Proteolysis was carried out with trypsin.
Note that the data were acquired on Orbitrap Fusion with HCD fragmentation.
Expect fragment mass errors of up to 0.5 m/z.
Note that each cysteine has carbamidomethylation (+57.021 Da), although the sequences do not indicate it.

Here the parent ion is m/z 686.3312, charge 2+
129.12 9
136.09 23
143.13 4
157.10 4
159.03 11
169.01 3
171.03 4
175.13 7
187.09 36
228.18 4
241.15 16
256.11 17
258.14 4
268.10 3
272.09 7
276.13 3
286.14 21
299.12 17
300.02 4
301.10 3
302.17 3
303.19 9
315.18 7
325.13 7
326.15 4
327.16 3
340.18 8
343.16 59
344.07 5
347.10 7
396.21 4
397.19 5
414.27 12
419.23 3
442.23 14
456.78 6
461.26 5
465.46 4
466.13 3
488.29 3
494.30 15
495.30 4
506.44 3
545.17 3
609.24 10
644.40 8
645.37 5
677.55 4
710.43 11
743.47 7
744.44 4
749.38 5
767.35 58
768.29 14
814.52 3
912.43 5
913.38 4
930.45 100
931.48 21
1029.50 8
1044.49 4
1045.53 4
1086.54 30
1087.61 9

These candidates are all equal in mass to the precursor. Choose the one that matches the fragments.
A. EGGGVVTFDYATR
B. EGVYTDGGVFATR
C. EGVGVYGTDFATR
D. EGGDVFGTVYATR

EGVGVYGTDFATR, listed as C. How many b and y ions match? 5 for A, 8 for B, 15 for C and 7 for D.

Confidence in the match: 0.99
Annotated peaks: imm. Y = 136.09 | y1-H2O = 157.10 | a2 = 159.03 | b2-H2O = 169.01 | y1 = 175.13 | b2 = 187.09 | b3-H2O = 268.10 | y2 = 276.13 | b3 = 286.14 | a4 = 315.18 | b4-H2O = 325.13 | b4 = 343.16 | a5 = 414.27 | b5 = 442.23 | y4 = 494.30 | y4 isotope = 495.30 | y5 = 609.24 | b7-H2O = 644.40 | y6 = 710.43 | y7-H2O = 749.38 | y7 = 767.35 | y7 isotope = 768.29 | y8-H2O = 912.43 | y8 = 930.45 | y8 isotope = 931.48 | y9 = 1029.50 | y10 = 1086.54 | y10 isotope = 1087.61